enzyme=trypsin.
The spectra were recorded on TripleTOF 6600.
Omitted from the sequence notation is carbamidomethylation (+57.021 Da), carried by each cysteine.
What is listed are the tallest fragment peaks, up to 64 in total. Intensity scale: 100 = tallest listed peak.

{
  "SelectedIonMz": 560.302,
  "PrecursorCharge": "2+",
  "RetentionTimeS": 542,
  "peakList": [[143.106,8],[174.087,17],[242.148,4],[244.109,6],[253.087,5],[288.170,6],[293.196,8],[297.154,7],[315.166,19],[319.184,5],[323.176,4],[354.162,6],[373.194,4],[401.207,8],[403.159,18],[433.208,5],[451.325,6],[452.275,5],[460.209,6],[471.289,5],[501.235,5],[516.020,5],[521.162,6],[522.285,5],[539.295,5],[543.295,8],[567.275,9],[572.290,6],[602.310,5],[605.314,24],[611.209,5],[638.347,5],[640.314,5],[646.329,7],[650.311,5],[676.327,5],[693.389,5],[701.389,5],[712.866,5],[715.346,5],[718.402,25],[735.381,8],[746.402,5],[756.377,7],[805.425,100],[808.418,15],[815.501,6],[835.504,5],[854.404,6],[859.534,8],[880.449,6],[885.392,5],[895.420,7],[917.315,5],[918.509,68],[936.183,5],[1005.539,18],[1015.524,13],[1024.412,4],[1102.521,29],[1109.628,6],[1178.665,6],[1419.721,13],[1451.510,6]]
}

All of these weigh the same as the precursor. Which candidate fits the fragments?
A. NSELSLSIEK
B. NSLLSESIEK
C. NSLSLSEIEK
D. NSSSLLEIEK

C - NSLSLSEIEK. Looking at matched b and y ions, we get 2 for A, 5 for B, 7 for C and 3 for D.

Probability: 0.98
Peak assignments: 805.425 = y_7 | 918.509 = y_8 | 718.402 = y_6 | 605.314 = y_5 | 315.166 = b_3 | 1005.539 = y_9 | 174.087 = a_2 | 297.154 = b_3-H2O | 602.310 = b_6